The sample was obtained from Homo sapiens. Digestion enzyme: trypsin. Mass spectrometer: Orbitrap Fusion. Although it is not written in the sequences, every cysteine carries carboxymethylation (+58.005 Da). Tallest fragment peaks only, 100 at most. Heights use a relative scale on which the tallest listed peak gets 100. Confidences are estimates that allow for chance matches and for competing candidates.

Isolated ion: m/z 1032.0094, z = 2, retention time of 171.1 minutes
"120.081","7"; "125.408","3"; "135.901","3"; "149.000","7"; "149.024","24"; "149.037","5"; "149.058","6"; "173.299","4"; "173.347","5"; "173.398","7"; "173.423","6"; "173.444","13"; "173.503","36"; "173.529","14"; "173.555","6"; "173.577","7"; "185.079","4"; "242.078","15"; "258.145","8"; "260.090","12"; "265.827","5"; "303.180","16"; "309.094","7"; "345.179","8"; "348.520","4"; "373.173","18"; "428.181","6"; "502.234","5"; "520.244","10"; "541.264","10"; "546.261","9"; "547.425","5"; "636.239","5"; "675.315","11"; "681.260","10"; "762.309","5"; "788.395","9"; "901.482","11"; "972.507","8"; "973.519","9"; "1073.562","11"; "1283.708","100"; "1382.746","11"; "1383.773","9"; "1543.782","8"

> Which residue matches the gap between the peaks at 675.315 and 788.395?
Observed 113.080, residue mass 113.084, matched to leucine or isoleucine (L/I).

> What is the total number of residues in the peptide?
Residues: 18.

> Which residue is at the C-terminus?
Arginine, symbol R.

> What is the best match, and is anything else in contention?
- DSGLFCVPLTALLEQDQR | 99%

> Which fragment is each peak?
Imm-F at 120.081 | b3-18 at 242.078 | int(SGL) at 258.145 | b3 at 260.090 | y2 at 303.180 | int(FC) at 309.094 | a4 at 345.179 | b4 at 373.173 | b5-18 at 502.234 | b5 at 520.244 | y4 at 546.261 | y5 at 675.315 | b6 at 681.260 | b7-18 at 762.309 | y6 at 788.395 | y7 at 901.482 | y8 at 972.507 | y8 isotope at 973.519 | y9 at 1073.562 | y11 at 1283.708 | y13 at 1543.782